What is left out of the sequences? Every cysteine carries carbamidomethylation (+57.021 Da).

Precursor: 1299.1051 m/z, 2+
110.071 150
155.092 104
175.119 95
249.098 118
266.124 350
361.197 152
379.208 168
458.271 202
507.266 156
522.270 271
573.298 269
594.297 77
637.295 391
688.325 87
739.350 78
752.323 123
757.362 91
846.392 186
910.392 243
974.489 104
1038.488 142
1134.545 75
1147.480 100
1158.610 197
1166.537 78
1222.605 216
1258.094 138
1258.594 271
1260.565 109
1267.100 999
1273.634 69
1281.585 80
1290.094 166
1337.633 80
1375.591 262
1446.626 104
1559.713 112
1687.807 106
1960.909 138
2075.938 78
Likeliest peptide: HQIQSYTCEIDALKGTN[+0.9840]DSLM[+15.9949]R
How sure: very high
Not ruled out: none
Mods: deamidation on N17 and oxidation on M21
Theoretical neutral mass: 2596.1898 Da
Precursor mass error: +2.3 ppm
Intensity explained: 91%
Protein's organism: Homo sapiens
Explained peaks:
- Imm-H, 110.071
- y1, 175.119
- b2-NH3, 249.098
- b2, 266.124
- b3-H2O, 361.197
- b3, 379.208
- y4-CH4SO, 458.271
- b4, 507.266
- y4, 522.270
- y5-CH4SO, 573.298
- b5, 594.297
- y5, 637.295
- y6-CH4SO, 688.325
- b6-H2O, 739.350
- y6, 752.323
- b6, 757.362
- y8-CH4SO, 846.392
- y8, 910.392
- y9-CH4SO, 974.489
- y9, 1038.488
- y10-NH3, 1134.545
- b9, 1147.480
- y11-CH4SO, 1158.610
- y20++, 1166.537
- y11, 1222.605
- b10, 1260.565
- precursor-CH4SO++, 1267.100
- y12-CH4SO, 1273.634
- precursor-H2O++, 1290.094
- y12, 1337.633
- b11, 1375.591
- b12, 1446.626
- b13, 1559.713
- b14, 1687.807
- b17, 1960.909
- b18, 2075.938

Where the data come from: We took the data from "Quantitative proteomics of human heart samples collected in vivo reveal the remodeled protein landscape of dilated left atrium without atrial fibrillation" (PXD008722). The sample was prepared from Homo sapiens. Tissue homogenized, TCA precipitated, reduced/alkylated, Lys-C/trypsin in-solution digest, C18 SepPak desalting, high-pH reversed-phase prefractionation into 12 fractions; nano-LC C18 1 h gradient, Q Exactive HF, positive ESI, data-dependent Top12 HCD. Conditions of this sample: material: right atrium biopsy; clinical group: mitral valve regurgitation; fraction: 11. Digestion was done with trypsin. Spectra were acquired by HCD fragmentation.